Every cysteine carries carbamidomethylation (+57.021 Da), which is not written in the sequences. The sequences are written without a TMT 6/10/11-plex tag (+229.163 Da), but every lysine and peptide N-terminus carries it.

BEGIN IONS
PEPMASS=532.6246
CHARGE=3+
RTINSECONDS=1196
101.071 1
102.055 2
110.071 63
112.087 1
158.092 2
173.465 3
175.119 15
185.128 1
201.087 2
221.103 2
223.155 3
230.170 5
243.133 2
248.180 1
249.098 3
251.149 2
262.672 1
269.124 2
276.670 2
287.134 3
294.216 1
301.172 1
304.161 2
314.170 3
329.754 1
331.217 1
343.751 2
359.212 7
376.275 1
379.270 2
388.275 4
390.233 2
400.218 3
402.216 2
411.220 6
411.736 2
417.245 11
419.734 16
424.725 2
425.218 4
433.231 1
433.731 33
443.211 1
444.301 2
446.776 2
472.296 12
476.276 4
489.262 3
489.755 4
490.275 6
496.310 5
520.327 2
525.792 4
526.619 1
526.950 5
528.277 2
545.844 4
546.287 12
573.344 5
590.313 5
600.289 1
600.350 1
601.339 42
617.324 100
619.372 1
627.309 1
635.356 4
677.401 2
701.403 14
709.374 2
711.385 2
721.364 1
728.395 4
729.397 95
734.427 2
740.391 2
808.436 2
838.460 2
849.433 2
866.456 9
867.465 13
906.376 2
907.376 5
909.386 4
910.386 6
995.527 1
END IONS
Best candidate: ELEQHIAELER
Confidence in the match: 99%
Other contenders: none in contention
Precursor error: +0.1 ppm
Backbone bonds with an ion: 10 of 10
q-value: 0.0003
Order taken from the database: none
Labelled peaks: y5 at 617.324, b4 at 729.397, H immonium at 110.071, b3 at 601.339, b5++ at 433.731, y1 at 175.119, a4 at 701.403, y7 at 867.465, y4 at 546.287, b2 at 472.296, y3 at 417.245, b5 at 866.456, b1 at 359.212, b6++ at 490.275, prec-NH3+++ at 526.950, b8++ at 590.313, tag ion at 230.170, a3 at 573.344, b7++ at 525.792, b5-NH3++ at 425.218, y8-NH3++ at 489.755, int HI-CO at 223.155, y3-NH3 at 400.218, y2-NH3 at 287.134, y8-H2O++ at 489.262, int IAE at 314.170, int HI at 251.149, a5 at 838.460, y1-NH3 at 158.092, b5-H2O++ at 424.725, E immonium at 102.055, int AE at 201.087, y2 at 304.161, a2 at 444.301, y4-H2O at 528.277, b5-NH3 at 849.433, int LE at 243.133, a1 at 331.217, R-NH3 immonium at 112.087, int IA at 185.128, Q immonium at 101.071, prec-H2O+++ at 526.619, y8 at 995.527, int AELE at 443.211

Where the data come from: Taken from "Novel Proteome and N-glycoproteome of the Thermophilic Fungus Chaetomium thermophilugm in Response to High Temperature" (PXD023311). The sample comes from Thermochaetoides thermophila. Sample conditions: strain: CGMCC 3.17990; material: mycelium; medium: CCM medium; time: 3 days growth; temperature: 30, 50 and 55 °C mixed in one TMT set; fraction: 1. The protease here was trypsin. Instrument: Q Exactive Plus (fragmentation by HCD).